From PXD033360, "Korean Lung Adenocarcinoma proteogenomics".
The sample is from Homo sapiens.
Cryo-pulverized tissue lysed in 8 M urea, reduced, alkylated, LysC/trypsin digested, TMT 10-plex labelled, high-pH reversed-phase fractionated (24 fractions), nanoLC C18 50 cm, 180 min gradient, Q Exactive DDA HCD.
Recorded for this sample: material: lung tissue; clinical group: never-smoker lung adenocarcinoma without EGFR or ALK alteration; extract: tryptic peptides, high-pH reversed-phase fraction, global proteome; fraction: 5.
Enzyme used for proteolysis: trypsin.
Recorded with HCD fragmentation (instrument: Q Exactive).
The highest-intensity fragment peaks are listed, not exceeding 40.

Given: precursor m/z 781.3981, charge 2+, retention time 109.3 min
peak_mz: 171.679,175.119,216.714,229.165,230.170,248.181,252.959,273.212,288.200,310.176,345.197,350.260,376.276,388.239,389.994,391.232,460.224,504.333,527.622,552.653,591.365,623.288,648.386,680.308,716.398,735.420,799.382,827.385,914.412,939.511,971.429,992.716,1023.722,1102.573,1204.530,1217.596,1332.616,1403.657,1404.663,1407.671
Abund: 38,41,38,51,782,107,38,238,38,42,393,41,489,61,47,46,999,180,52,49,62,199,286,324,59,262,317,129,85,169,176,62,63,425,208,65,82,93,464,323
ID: [TMT6plex]-DDYGFSGSQK[TMT6plex] [confident, 99%]
PTMs: a TMT 6/10/11-plex tag on the N-terminus and a TMT 6/10/11-plex tag on K10; Share of listed intensity explained: 70%; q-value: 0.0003; Source protein: Serine/threonine-protein kinase WNK1 (WNK1, Q9H4A3); Residues: 1213-1222; Protein's organism: Homo sapiens; Neutral mass: 1560.782 Da; Residues the ladder does not order: none
Explained peaks: {"intact tag": 230.170, "b(1)": 345.197, "y(1)": 376.276, "b(2)": 460.224, "y(2)": 504.333, "y(3)": 591.365, "b(3)": 623.288, "y(4)": 648.386, "b(4)": 680.308, "y(5)": 735.420, "a(5)": 799.382, "b(5)": 827.385, "b(6)": 914.412, "y(7)": 939.511, "b(7)": 971.429, "y(8)": 1102.573, "y(9)": 1217.596}